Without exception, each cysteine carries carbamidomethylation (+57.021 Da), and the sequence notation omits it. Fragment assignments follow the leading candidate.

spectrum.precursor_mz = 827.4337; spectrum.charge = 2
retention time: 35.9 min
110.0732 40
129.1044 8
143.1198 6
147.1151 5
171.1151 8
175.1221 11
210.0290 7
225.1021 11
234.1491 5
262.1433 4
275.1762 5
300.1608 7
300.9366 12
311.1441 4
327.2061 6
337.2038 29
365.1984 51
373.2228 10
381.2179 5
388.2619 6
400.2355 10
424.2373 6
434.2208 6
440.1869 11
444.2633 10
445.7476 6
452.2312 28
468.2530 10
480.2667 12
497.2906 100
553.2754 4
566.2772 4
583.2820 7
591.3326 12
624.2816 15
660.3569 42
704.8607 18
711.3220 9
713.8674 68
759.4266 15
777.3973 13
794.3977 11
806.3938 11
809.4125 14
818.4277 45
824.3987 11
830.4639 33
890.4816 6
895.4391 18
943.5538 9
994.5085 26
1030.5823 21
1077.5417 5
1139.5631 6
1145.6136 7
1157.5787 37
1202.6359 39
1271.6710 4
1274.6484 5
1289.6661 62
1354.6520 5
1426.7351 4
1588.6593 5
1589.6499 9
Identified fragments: 497.2906 y4; 713.8674 y13^2+; 1289.6661 y12; 365.1984 b4; 818.4277 precursor-H2O^2+; 660.3569 y5; 110.0732 imm(H); 1202.6359 y11; 1157.5787 b12; 830.4639 y7; 337.2038 a4; 452.2312 b5; 994.5085 b11; 1030.5823 y9; 895.4391 b10; 704.8607 y13-H2O^2+; 759.4266 y6; 624.2816 b7; 480.2667 y4-NH3; 175.1221 y1; 824.3987 b9; 225.1021 internal HS; 806.3938 b9-H2O; 400.2355 y3; 943.5538 y8; 711.3220 b8; 171.1151 internal AV; 1145.6136 y10; 143.1198 internal AV-CO; 424.2373 a5; 1139.5631 b12-H2O; 434.2208 b5-H2O; 1426.7351 y13
Putative peptide: AGVHSGDSIAVYPPQR [99%]
Modifications: none
Chemical formula: C72H112N22O23
Calculated mass: 1652.8271 Da
Error: +15.6 ppm
Intensity explained: 78%
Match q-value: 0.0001

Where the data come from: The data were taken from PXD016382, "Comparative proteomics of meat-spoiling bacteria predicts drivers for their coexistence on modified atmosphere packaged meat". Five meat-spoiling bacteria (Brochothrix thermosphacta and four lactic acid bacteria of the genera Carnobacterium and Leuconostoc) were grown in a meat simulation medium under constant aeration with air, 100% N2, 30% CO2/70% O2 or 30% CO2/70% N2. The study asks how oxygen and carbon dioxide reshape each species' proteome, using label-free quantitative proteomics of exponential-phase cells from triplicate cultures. The sample: material: bacterial cells; medium: meat simulation medium; time: exponential growth phase. Digestion protease: trypsin. MS2 spectra: HCD, acquired on Q Exactive HF-X.